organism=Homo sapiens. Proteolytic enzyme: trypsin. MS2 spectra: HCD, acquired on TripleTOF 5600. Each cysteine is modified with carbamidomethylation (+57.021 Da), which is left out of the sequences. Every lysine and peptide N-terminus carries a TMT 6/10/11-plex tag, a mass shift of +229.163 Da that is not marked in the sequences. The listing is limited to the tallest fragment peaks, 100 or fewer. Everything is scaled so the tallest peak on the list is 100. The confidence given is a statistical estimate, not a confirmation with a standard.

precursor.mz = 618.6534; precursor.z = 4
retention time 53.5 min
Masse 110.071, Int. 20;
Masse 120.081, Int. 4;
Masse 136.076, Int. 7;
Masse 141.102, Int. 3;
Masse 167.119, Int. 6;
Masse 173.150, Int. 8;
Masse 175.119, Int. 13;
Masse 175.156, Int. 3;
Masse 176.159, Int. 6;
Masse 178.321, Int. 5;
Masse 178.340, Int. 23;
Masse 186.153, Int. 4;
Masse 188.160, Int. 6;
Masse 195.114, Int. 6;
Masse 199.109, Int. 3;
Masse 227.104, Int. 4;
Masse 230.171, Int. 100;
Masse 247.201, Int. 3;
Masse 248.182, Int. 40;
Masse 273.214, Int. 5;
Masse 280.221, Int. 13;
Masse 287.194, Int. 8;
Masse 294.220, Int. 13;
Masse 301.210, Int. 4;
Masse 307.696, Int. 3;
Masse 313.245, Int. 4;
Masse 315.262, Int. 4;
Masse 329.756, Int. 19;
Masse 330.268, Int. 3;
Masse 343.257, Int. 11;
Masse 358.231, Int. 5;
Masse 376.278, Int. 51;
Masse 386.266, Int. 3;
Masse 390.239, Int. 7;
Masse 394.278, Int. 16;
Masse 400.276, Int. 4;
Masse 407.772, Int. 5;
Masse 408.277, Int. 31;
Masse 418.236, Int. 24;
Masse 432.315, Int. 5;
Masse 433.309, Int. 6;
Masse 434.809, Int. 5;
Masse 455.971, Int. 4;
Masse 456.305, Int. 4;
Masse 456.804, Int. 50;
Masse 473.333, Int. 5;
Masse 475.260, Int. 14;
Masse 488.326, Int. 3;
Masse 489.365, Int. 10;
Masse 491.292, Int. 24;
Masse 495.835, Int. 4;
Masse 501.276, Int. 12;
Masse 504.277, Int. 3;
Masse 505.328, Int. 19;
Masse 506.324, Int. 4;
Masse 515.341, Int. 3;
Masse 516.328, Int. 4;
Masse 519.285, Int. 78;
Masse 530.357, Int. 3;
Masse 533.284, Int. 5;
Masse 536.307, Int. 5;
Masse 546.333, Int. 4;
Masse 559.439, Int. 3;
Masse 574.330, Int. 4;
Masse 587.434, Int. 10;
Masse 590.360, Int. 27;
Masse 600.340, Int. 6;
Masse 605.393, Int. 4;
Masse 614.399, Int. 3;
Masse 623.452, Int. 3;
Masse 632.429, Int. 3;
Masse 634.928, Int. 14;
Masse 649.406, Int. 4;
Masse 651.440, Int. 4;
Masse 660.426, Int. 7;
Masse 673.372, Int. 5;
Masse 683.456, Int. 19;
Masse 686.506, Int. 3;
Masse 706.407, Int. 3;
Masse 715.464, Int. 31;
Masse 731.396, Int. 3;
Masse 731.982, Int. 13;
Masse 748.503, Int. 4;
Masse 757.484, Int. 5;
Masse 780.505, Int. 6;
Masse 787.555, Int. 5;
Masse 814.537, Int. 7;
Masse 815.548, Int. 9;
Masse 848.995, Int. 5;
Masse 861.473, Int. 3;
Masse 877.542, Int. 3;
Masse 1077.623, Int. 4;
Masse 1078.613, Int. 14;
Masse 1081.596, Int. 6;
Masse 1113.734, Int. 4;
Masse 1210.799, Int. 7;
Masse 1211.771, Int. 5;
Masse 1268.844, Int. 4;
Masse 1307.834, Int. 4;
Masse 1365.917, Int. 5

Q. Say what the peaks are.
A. 230.171 cleaved tag | 294.220 b1++ | 358.231 y4++ | 376.278 y1 | 407.772 y5++ | 408.277 b3++ | 455.971 y8+++ | 456.305 y8+++ isotope | 456.804 b4++ | 488.326 y9+++ | 489.365 y2 | 505.328 b5++ | 559.439 a1 | 587.434 b1 | 614.399 prec-NH3++++ | 634.928 y7++ | 683.456 y8++ | 686.506 b2 | 715.464 y4 | 731.982 y9++ | 748.503 internal PPPKV | 780.505 y10++ | 787.555 a3 | 814.537 y5 | 815.548 b3 | 877.542 internal PPKVPE | 1268.844 y7 | 1365.917 y8

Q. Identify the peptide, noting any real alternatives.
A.
1) KVEPPPPPKVPEIK (confidence 0.99)